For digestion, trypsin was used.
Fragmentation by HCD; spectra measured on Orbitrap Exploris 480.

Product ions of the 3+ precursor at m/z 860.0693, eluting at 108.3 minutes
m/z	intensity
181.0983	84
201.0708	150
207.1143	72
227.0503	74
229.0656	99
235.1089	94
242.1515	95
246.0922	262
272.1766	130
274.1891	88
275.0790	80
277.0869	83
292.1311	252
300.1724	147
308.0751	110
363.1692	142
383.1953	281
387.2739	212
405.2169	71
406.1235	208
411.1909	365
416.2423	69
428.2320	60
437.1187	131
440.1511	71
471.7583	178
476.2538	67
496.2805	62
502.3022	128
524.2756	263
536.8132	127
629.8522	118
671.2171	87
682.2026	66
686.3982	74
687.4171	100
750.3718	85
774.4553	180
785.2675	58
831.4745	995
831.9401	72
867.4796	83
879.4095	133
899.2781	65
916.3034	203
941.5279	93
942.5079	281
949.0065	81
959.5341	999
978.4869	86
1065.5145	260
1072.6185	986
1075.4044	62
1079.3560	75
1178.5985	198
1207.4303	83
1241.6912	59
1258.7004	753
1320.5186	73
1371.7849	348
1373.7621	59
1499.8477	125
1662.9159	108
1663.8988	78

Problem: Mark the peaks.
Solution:
ion	m/z
y(2)	274.1891
y(3)	387.2739
y(4)	502.3022
y(5)	687.4171
y(6)	774.4553
y(7)	831.4745
y(7)++	416.2423
y(8)	959.5341
y(9)	1072.6185
y(9)++	536.8132
y(10)	1258.7004
y(10)++	629.8522
y(11)	1371.7849
y(11)++	686.3982
y(12)	1499.8477
y(13)	1662.9159
y(14)++	867.4796
y(15)++	949.0065
b(2)	246.0922
b(3)	406.1235
b(5)	682.2026
b(7)	916.3034
b(8)	1079.3560
b(9)	1207.4303
b(10)	1320.5186
y(8)-H2O	941.5279
y(8)-NH3	942.5079
y(8)-NH3++	471.7583
b(2)-NH3	229.0656
b(7)-NH3	899.2781
YA-CO internal	207.1143
YA internal	235.1089
QL internal	242.1515
LW-CO internal	272.1766
M[Oxidation]E internal	277.0869
YQ internal	292.1311
LW internal	300.1724
C[Carbamidomethyl]M[Oxidation] internal	308.0751
AYQ internal	363.1692
YQL internal	405.2169
QLW internal	428.2320
C[Carbamidomethyl]M[Oxidation]E internal	437.1187
M[Oxidation]EY internal	440.1511
AYQL internal	476.2538

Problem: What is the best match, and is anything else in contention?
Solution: MNC[Carbamidomethyl]M[Oxidation]EYAYQLWLQGSK[Carbamidomethyl]DIVR, good

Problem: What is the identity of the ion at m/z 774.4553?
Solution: Peak m/z 774.4553 -> y(6): the last 6 residues (SKDIVR), charge 1+.

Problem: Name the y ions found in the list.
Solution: y2, y3, y4, y5, y6, y7, y8, y9, y10, y11, y12, y13, y14 and y15.

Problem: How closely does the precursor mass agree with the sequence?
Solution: Using the theoretical m/z of 860.0678, one obtains an error of +1.8 ppm.